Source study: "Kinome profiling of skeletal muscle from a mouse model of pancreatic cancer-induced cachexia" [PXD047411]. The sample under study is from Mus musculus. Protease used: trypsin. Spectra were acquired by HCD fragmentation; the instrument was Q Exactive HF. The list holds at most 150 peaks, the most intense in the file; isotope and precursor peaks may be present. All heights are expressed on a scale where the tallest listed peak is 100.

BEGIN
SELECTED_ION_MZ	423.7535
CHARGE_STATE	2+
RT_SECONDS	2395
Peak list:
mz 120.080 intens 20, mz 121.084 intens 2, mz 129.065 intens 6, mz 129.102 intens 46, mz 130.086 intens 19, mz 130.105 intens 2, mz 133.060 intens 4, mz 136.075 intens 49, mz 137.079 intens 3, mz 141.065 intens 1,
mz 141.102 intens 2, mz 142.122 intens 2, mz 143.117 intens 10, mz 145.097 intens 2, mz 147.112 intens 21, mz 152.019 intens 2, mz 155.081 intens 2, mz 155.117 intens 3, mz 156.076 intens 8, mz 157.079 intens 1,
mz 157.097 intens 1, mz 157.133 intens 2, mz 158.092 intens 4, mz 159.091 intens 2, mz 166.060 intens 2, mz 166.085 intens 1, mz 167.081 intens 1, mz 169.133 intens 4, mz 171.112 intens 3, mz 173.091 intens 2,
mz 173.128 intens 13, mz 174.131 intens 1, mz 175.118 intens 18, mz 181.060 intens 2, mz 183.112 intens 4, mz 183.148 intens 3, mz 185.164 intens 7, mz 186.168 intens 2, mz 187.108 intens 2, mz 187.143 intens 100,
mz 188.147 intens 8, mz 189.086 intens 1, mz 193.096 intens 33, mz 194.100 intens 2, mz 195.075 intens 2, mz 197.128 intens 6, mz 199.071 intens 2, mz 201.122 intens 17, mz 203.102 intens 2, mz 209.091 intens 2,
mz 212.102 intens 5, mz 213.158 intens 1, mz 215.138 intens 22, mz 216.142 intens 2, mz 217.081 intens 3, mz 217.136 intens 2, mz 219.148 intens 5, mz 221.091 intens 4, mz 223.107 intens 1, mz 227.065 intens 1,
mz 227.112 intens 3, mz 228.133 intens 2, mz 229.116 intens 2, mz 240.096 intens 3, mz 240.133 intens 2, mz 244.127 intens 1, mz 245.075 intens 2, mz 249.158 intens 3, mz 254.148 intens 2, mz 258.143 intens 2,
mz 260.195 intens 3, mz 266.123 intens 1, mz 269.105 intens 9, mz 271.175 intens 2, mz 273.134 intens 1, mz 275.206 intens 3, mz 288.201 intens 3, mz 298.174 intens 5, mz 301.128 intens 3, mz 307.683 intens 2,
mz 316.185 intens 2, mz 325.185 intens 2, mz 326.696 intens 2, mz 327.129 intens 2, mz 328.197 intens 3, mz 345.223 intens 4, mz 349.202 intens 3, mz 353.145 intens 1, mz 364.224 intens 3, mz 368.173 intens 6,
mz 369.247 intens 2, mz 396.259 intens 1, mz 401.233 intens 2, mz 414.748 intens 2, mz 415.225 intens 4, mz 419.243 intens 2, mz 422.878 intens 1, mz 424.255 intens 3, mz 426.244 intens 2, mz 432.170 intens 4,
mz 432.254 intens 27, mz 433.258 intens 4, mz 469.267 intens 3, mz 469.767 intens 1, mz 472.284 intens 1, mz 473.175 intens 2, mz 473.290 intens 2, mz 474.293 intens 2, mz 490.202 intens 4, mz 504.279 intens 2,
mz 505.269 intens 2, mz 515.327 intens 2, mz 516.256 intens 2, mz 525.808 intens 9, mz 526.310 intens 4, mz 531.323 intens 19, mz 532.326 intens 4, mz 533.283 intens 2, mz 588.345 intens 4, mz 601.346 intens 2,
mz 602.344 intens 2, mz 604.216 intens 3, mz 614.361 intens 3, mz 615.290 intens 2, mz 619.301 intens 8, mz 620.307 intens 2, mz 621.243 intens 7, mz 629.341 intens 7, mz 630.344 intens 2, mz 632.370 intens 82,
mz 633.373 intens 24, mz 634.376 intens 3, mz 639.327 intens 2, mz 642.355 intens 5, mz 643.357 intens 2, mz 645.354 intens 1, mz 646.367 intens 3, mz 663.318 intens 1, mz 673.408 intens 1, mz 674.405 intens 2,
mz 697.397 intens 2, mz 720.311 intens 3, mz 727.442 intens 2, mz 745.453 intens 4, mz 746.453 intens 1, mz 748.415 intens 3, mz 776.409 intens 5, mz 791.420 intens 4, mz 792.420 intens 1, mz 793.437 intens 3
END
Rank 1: TLTVSGLR (99%)
Theoretical neutral mass: 845.4971 Da; Precursor error: -5.5 ppm; Matched intensity: 47%; Bonds covered: 7 of 7; Precursor neutral mass: 845.492 Da
Peak identities: 175.12 = y1 | 288.20 = y2 | 345.22 = y3 | 432.25 = y4 | 531.32 = y5 | 632.37 = y6 | 745.45 = y7 | 215.14 = b2 | 316.19 = b3 | 158.09 = y1-NH3 | 271.18 = y2-NH3 | 328.20 = y3-NH3 | 415.23 = y4-NH3 | 614.36 = y6-H2O | 307.68 = y6-H2O++ | 727.44 = y7-H2O | 364.22 = y7-H2O++ | 197.13 = b2-H2O | 298.17 = b3-H2O | 187.14 = a2 | 414.75 = parent-H2O++ | 143.12 = internal GL-CO | 171.11 = internal GL | 173.13 = internal TV-CO | 183.11 = internal TV-H2O | 187.11 = internal VS | 201.12 = internal TV | 240.13 = internal SGL-H2O | 244.13 = internal VSG | 258.14 = internal SGL | 174.13 = internal TV-CO M+1 | 188.15 = a2 M+1 | 216.14 = b2 M+1 | 433.26 = y4 M+1 | 532.33 = y5 M+1 | 633.37 = y6 M+1 | 634.38 = y6 M+2 | 746.45 = y7 M+1